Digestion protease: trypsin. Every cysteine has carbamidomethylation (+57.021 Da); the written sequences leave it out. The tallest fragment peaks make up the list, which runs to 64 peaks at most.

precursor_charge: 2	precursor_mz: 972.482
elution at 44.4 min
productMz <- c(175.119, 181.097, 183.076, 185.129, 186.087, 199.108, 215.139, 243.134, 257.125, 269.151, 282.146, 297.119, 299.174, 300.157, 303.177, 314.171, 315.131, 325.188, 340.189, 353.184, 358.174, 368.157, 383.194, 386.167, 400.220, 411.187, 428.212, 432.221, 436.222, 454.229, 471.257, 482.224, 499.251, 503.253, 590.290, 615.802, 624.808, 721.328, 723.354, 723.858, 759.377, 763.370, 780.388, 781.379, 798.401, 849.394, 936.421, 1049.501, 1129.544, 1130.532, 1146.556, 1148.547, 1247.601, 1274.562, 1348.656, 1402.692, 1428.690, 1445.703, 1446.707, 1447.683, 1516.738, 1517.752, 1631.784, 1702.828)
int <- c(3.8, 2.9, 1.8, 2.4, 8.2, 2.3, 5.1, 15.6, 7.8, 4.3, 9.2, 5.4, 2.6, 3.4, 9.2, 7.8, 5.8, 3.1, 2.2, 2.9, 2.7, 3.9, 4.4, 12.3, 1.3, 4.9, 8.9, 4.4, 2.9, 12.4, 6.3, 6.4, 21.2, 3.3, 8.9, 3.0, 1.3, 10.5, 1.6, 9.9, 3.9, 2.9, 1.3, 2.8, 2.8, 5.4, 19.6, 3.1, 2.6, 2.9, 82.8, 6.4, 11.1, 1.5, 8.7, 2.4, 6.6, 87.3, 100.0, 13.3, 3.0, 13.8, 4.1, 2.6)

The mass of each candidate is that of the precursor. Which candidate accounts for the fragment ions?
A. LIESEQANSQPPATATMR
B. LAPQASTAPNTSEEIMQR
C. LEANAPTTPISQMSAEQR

Final answer: C, LEANAPTTPISQMSAEQR. Series b and y, matched ions: 1 for A, 3 for B and 20 for C.

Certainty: very strong, 99%
Peak assignments: y1 175.119, y2 303.177, y3 432.221, y4 503.253, y5 590.290, y6 721.328, y7 849.394, y8 936.421, y9 1049.501, y10 1146.556, y11 1247.601, y12 1348.656, y13 1445.703, y13++ 723.354, y14 1516.738, b2 243.134, b3 314.171, b4 428.212, b5 499.251, b8 798.401, y10-NH3 1129.544, y13-NH3 1428.690, b4-NH3 411.187, b5-NH3 482.224, b8-H2O 780.388, b8-NH3 781.379, a2 215.139, a4 400.220, a5 471.257, int PT-H2O 181.097, int AN 186.087, int PT 199.108, int ANA 257.125, int PTT-H2O 282.146, int EAN-H2O 297.119, int PTT 300.157, int EAN 315.131, int EANA 386.167, y13 isotope 1446.707